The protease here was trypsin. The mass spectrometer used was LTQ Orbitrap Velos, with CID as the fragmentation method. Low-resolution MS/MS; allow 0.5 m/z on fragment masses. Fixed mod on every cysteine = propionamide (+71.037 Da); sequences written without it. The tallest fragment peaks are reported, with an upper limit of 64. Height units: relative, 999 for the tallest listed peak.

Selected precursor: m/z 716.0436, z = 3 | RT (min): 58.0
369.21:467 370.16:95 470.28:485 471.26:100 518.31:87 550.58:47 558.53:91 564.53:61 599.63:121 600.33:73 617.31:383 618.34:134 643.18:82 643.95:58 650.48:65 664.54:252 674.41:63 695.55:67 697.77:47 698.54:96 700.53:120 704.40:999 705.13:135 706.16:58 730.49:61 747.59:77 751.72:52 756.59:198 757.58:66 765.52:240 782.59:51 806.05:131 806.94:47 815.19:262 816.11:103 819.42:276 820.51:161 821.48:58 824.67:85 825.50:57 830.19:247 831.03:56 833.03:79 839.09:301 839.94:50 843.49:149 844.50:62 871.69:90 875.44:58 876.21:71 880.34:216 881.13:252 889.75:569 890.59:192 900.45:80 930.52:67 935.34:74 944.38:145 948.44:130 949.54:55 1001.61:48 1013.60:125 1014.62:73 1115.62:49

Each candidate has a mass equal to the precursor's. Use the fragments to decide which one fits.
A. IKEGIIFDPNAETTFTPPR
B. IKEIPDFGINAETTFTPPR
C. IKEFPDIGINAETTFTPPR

The answer is C. b and y ions matched to peaks: 12 for A, 14 for B and 17 for C.

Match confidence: 99%
Annotated peaks:
y3: 369.21
y3 iso1: 370.16
y4: 470.28
y4 iso1: 471.26
b4: 518.31
b10²⁺: 564.53
y5: 617.31
y5 iso1: 618.34
b12²⁺: 664.54
b6: 730.49
b14-H2O²⁺: 756.59
b14²⁺: 765.52
y15-H2O²⁺: 806.05
y15²⁺: 815.19
y7: 819.42
y7 iso1: 820.51
b15²⁺: 839.09
b7: 843.49
b7 iso1: 844.50
b16²⁺: 889.75
b8: 900.45
y8-H2O: 930.52
y8: 948.44
y8 iso1: 949.54
b9: 1013.60
b9 iso1: 1014.62